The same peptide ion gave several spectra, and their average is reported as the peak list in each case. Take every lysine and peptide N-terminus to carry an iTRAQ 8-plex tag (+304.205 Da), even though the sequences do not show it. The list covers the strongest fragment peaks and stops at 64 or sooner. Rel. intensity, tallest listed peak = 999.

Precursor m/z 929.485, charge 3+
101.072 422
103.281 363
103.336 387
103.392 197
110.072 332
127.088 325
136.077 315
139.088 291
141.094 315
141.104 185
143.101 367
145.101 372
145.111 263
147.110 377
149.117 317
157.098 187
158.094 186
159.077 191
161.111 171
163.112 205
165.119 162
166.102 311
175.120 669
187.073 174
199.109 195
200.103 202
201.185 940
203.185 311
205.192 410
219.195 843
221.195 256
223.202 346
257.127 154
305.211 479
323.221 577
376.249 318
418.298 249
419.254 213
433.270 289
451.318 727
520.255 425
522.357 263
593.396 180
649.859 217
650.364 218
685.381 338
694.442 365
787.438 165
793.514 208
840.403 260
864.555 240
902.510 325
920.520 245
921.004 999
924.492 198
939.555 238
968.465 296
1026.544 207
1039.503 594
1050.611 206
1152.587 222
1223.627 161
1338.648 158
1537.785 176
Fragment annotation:
- 451.318: y_1
- 522.357: y_2
- 593.396: y_3
- 694.442: y_4
- 793.514: y_5
- 864.555: y_6
- 1050.611: y_8
- 433.270: b_1
- 840.403: b_4
- 968.465: b_5
- 1039.503: b_6
- 1152.587: b_7
- 1223.627: b_8
- 1338.648: b_9
- 101.072: imm(Q)
- 136.077: imm(Y)
- 305.211: tag ion
Proposed peptides:
1. QEYDQALADAQQAN(+0.98)AAVTAAK 0.99
Chemical formula: C105[13C]14H192N32[15N]2O42; Order not shown by the fragments: E2-D4, A10-A13, N14-A15

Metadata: Taxon: Escherichia coli. Fragmentation = HCD.